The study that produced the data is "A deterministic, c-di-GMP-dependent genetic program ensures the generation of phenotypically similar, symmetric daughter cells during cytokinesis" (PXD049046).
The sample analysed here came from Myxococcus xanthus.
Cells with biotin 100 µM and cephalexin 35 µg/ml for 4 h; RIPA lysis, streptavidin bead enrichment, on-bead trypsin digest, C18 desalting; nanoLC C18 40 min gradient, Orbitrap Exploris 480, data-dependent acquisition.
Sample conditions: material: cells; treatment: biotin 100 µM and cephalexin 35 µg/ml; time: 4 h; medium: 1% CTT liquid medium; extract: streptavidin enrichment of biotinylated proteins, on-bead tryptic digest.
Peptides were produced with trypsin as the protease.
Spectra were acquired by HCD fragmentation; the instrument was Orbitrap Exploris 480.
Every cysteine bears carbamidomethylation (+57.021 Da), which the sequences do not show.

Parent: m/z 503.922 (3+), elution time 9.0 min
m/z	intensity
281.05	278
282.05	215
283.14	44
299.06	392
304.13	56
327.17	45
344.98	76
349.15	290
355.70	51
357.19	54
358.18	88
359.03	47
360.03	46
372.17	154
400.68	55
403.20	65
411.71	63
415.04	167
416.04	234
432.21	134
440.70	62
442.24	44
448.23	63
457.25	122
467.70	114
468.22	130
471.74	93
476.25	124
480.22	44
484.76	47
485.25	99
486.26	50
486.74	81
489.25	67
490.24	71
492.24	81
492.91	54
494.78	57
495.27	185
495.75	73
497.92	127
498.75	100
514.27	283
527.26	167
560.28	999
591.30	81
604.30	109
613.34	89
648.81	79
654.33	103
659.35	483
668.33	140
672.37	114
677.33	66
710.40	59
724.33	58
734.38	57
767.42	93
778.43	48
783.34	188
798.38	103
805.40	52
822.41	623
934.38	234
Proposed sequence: GRDREEGPVGPGQR
Assignment confidence: very strong, 99%
Modified residues: none
Intensity explained: 24%
Bond coverage: 10 of 13
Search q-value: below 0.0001
Residues the ladder does not order: G1-R2, P11-G12
Fragment annotation:
457.25: y4+
514.27: y5+
613.34: y6+
710.40: y7+
355.70: y7++
767.42: y8+
591.30: y11++
648.81: y12++
485.25: b4+
372.17: b6++
400.68: b7++
498.75: b9++
527.26: b10++
604.30: b12++
668.33: b13++
783.34: b7-NH3+
440.70: b8-NH3++
497.92: p-H2O+++
283.14: internal-PGQ